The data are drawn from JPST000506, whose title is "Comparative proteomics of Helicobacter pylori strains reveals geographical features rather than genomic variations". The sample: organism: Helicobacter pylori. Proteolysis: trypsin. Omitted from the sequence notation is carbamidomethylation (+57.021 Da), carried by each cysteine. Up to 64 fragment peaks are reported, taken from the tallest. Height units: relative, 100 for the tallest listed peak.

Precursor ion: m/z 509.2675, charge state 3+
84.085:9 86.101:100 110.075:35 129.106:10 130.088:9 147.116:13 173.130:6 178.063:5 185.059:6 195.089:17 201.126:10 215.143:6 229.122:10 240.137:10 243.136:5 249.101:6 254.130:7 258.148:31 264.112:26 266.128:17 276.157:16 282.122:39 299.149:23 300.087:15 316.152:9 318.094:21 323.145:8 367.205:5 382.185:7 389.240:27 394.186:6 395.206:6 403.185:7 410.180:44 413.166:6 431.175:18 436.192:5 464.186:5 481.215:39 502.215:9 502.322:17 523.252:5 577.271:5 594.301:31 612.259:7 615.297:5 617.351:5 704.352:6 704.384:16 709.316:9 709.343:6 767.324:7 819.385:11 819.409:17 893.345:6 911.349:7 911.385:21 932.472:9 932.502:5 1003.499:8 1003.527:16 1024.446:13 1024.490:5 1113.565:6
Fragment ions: y(2) +EK 276.157, y(3) +L 389.240, y(4) +I 502.322, y(5) +D 617.351, y(6) +S 704.384, y(7) +D 819.409, y(8) +L 932.502, y(9) +A 1003.527, b(2) +IS 201.126, b(3) +G 258.148, b(4) +H 395.206, b(5) +Q 523.252, b(6) +A 594.301, b(10) 1024.490, y(1)-NH3 130.088, y(10)-H2O 1113.565, b(3)-H2O 240.137, b(6)-NH3 577.271, a(2) 173.130, int SGH-H2O 264.112, int SGH 282.122, int LDS 316.152, int DSD 318.094, int GHQ 323.145, int GHQA 394.186, int SGHQ 410.180, int LDSD 431.175
Top hit: ISGHQALDSDILEK
Est. probability: 0.99
Close rivals: none close
Residues whose order the peaks leave open: I1-S2, E13-K14